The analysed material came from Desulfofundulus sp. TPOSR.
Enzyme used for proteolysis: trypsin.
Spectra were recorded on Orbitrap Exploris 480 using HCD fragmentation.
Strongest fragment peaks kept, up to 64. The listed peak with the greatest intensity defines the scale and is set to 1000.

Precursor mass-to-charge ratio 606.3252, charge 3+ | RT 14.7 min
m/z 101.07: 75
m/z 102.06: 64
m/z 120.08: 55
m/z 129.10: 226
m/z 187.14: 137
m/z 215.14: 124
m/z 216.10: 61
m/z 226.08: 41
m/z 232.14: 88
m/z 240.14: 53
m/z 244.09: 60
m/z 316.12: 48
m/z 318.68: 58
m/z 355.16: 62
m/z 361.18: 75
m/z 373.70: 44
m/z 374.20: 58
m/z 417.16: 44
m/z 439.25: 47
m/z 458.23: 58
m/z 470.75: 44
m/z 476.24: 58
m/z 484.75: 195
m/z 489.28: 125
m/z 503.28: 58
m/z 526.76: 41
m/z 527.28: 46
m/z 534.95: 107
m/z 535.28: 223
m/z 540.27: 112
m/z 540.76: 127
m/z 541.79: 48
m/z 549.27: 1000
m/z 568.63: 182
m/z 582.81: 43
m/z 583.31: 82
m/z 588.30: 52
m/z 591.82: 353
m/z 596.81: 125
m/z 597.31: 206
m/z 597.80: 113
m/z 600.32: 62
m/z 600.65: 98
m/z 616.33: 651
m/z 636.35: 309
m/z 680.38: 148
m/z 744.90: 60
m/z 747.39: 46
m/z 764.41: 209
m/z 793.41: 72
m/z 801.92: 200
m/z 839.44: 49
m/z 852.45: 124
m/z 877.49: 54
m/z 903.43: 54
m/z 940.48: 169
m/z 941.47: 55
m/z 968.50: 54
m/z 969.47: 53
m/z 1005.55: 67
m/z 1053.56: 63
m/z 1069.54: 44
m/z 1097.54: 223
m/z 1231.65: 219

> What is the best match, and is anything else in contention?
LTNEKPEGALQFKEGR, probability 99%

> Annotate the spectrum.
Q immonium at 101.07 | E immonium at 102.06 | F immonium at 120.08 | a_2+ at 187.14 | b_2+ at 215.14 | internal-TN at 216.10 | internal-NE-H2O at 226.08 | y_2+ at 232.14 | internal-NE at 244.09 | y_5++ at 318.68 | internal-PEGA at 355.16 | y_3+ at 361.18 | y_6-H2O++ at 373.70 | y_6-NH3++ at 374.20 | y_7++ at 439.25 | b_4+ at 458.23 | y_4+ at 489.28 | y_9++ at 503.28 | b_10++ at 527.28 | y_14+++ at 534.95 | y_15+++ at 568.63 | parent-H2O+++ at 600.32 | parent-NH3+++ at 600.65 | y_11++ at 616.33 | y_5+ at 636.35 | y_12++ at 680.38 | y_13++ at 744.90 | y_6-NH3+ at 747.39 | y_6+ at 764.41 | b_14++ at 793.41 | y_14++ at 801.92 | y_15++ at 852.45 | y_7+ at 877.49 | b_9+ at 940.48 | y_9+ at 1005.55 | b_10+ at 1053.56 | y_11+ at 1231.65